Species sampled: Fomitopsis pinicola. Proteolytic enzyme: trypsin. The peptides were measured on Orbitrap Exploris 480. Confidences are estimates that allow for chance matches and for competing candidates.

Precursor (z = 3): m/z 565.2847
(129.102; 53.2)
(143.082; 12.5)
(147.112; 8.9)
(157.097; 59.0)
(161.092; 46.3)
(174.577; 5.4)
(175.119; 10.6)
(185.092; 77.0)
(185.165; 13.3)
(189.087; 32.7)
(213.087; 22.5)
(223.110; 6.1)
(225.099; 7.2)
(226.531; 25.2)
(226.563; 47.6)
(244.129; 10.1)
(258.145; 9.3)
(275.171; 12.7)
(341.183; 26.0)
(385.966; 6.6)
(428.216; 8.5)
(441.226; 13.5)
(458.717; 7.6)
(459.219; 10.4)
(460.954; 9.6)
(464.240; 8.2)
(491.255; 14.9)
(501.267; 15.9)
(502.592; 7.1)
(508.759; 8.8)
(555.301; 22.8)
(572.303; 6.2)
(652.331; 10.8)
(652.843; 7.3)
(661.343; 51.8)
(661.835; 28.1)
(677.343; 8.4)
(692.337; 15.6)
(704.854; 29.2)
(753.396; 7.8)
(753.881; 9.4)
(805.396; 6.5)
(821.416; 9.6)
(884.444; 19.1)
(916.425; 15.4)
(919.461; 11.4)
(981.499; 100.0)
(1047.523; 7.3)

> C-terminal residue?
That is lysine (K).

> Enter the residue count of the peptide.
A total of 16 residues.

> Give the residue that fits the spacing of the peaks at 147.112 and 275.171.
The gap amounts to 128.059; the matching residue is glutamine (Q) at residue mass 128.059.

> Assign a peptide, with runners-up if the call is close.
1. TSPSPDKPPTNAPEQK: secure

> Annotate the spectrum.
147.112 (y1), 275.171 (y2), 501.267 (y4), 572.303 (y5), 884.444 (y8), 981.499 (y9), 491.255 (y9 2+), 555.301 (y10 2+), 661.343 (y12 2+), 704.854 (y13 2+), 502.592 (y14 3+), 189.087 (b2), 129.102 (y1-H2O), 652.331 (y12-H2O 2+), 161.092 (a2), 258.145 (a3), 157.097 (internal SP-CO), 185.092 (internal SP), 213.087 (internal PD), 244.129 (internal DK), 341.183 (internal PDK), 428.216 (internal SPDK)